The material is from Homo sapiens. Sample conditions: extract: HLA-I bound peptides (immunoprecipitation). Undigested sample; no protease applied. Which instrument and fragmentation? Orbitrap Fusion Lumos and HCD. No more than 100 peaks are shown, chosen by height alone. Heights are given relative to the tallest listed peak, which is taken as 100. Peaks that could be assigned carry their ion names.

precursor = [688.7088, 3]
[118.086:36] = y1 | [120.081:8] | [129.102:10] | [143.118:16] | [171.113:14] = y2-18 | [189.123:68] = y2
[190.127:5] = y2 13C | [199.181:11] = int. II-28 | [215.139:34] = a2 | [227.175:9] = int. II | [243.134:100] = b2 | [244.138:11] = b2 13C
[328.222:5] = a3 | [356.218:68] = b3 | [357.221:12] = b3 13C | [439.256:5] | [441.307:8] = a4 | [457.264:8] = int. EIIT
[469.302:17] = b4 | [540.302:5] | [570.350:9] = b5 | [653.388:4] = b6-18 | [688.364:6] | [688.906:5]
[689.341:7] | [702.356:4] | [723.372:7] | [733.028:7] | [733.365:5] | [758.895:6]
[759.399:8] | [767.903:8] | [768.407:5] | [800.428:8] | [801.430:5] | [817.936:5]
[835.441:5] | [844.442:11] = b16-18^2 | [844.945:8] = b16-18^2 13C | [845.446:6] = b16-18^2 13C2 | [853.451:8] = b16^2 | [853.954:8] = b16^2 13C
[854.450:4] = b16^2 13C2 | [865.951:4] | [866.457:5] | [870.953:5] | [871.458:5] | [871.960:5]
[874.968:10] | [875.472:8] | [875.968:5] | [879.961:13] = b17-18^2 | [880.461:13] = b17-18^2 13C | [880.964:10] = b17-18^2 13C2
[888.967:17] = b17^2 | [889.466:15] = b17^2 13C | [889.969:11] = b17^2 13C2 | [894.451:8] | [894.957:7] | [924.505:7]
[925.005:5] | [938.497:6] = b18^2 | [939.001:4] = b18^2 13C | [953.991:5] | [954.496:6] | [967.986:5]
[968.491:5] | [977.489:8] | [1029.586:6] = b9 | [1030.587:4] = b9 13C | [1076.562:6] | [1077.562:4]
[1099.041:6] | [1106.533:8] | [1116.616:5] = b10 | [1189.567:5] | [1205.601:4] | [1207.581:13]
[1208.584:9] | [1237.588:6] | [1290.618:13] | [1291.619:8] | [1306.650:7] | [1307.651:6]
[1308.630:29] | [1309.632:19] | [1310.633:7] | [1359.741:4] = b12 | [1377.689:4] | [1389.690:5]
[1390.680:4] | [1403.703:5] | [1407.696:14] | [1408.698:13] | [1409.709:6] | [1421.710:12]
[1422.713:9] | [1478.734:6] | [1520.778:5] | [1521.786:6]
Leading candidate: LEIITTEKTSKDTSASAVAV (secure)
PTMs: none | Elemental formula: C88H154N22O34 | Precursor error: +2.3 ppm | Order taken from the database: L1-E2, T6-T9, K11-D12, T13-S16